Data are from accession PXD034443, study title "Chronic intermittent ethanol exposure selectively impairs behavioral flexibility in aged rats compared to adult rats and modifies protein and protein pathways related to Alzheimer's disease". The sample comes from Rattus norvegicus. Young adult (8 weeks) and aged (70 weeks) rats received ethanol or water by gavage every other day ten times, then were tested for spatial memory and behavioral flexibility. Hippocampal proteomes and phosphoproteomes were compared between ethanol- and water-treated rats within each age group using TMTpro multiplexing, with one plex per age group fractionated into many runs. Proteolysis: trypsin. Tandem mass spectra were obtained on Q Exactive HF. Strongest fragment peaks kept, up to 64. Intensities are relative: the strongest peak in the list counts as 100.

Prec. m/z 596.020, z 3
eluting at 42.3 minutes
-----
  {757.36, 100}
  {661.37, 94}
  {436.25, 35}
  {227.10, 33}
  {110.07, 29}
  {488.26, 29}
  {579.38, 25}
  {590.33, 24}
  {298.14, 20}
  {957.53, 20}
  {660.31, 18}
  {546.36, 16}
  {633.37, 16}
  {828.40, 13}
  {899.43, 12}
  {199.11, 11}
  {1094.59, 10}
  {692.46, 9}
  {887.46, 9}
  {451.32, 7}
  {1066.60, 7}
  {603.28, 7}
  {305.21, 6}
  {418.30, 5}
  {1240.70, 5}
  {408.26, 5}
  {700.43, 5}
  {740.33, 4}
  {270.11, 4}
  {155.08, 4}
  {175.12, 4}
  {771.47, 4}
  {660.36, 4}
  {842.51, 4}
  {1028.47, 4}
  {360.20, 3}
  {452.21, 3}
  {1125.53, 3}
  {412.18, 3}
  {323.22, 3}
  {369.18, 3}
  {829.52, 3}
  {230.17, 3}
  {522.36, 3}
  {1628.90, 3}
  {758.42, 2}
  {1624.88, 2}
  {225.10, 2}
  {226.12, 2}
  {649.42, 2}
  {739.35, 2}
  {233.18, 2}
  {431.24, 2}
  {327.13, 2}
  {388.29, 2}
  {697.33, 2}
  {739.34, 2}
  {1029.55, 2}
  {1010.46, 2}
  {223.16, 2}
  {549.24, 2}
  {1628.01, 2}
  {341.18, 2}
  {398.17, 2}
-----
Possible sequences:
1. [TMTpro]-LQPGAADHIGAK[TMTpro] 99%
Mods: a TMTpro tag on the N-terminus and a TMTpro tag on K12; Theoretical neutral mass: 1785.0394 Da
Peaks accounted for:
-----
  {757.36, 100} "?"
  {661.37, 94} "?"
  {436.25, 35} "?"
  {227.10, 33} "?"
  {110.07, 29} "immonium H"
  {488.26, 29} "?"
  {579.38, 25} "y3+"
  {590.33, 24} "?"
  {298.14, 20} "?"
  {957.53, 20} "b7+"
  {660.31, 18} "?"
  {546.36, 16} "b2+"
  {633.37, 16} "?"
  {828.40, 13} "?"
  {899.43, 12} "?"
  {199.11, 11} "?"
  {1094.59, 10} "b8+"
  {692.46, 9} "y4+"
  {887.46, 9} "?"
  {451.32, 7} "y1+"
  {1066.60, 7} "a8+"
  {603.28, 7} "?"
  {305.21, 6} "intact tag"
  {418.30, 5} "b1+"
  {1240.70, 5} "y10+"
  {408.26, 5} "?"
  {700.43, 5} "b4+"
  {740.33, 4} "?"
  {270.11, 4} "?"
  {155.08, 4} "?"
  {175.12, 4} "?"
  {771.47, 4} "b5+"
  {660.36, 4} "?"
  {842.51, 4} "b6+"
  {1028.47, 4} "?"
  {360.20, 3} "?"
  {452.21, 3} "?"
  {1125.53, 3} "?"
  {412.18, 3} "internal PGAAD"
  {323.22, 3} "?"
  {369.18, 3} "?"
  {829.52, 3} "y5+"
  {230.17, 3} "?"
  {522.36, 3} "y2+"
  {1628.90, 3} "?"
  {758.42, 2} "?"
  {1624.88, 2} "?"
  {225.10, 2} "?"
  {226.12, 2} "internal PGA"
  {649.42, 2} "?"
  {739.35, 2} "?"
  {233.18, 2} "?"
  {431.24, 2} "?"
  {327.13, 2} "?"
  {388.29, 2} "?"
  {697.33, 2} "?"
  {739.34, 2} "?"
  {1029.55, 2} "?"
  {1010.46, 2} "?"
  {223.16, 2} "?"
  {549.24, 2} "internal PGAADH"
  {1628.01, 2} "?"
  {341.18, 2} "?"
  {398.17, 2} "?"
-----